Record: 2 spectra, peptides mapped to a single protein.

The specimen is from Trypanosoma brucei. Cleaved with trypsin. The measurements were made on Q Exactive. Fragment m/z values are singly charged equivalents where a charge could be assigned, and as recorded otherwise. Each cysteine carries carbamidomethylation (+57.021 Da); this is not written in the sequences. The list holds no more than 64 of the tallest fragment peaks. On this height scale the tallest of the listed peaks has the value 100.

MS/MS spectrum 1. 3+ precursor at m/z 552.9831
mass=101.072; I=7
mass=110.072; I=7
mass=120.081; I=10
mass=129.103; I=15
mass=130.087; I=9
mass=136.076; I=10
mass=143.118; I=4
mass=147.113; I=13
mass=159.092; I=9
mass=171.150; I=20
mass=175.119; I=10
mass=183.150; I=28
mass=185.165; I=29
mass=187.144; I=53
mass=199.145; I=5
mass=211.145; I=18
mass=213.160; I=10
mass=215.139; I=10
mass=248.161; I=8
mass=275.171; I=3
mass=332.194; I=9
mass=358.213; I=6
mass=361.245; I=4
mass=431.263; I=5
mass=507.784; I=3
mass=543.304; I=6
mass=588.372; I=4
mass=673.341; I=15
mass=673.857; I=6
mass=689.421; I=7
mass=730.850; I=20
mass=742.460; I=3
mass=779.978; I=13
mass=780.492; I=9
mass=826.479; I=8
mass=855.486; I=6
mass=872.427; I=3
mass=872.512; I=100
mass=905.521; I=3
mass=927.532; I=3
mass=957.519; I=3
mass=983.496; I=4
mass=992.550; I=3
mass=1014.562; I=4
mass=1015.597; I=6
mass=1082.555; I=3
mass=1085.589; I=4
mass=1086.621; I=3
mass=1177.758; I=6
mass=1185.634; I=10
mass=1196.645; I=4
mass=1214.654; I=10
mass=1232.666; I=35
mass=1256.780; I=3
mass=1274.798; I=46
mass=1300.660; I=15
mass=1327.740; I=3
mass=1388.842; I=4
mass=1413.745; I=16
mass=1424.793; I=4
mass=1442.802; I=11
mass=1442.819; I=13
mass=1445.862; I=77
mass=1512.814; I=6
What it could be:
1. TLPLFASTHTGAVLTK (prob. 0.99)
Fragment assignments: 110.072 imm(H); 120.081 imm(F); 129.103 y1-H2O; 130.087 y1-NH3; 147.113 y1; 187.144 a2; 215.139 b2; 248.161 y2; 358.213 internal PLF; 361.245 y3; 507.784 y10²⁺; 543.304 y11²⁺; 588.372 y6; 689.421 y7; 826.479 y8; 927.532 y9; 1014.562 y10; 1085.589 y11; 1214.654 y12-H2O; 1232.666 y12; 1327.740 y13-H2O; 1424.793 y14-H2O; 1442.802 y14

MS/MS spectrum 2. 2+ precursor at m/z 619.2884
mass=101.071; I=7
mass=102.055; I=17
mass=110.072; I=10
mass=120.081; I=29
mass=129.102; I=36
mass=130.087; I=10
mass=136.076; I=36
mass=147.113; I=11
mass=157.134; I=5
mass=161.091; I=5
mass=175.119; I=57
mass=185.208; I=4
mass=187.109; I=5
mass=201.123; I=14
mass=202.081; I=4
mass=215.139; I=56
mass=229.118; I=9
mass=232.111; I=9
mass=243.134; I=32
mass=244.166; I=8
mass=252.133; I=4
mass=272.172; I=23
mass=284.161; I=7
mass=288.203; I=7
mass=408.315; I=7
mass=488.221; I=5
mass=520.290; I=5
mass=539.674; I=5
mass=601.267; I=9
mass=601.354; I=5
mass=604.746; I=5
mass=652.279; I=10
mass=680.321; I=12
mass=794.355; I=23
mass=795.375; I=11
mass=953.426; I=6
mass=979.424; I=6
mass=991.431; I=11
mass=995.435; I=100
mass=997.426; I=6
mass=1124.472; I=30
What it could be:
1. IESNNCTMLR (prob. 0.99)
Fragment assignments: 102.055 imm(E); 175.119 y1; 202.081 internal SN; 215.139 a2; 243.134 b2; 288.203 y2; 520.290 y4; 680.321 y5; 794.355 y6; 995.435 y8; 1124.472 y9

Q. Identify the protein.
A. Carbamoyl phosphate synthase arginine-specific large chain (Tb05.6E7.720, Q57U86).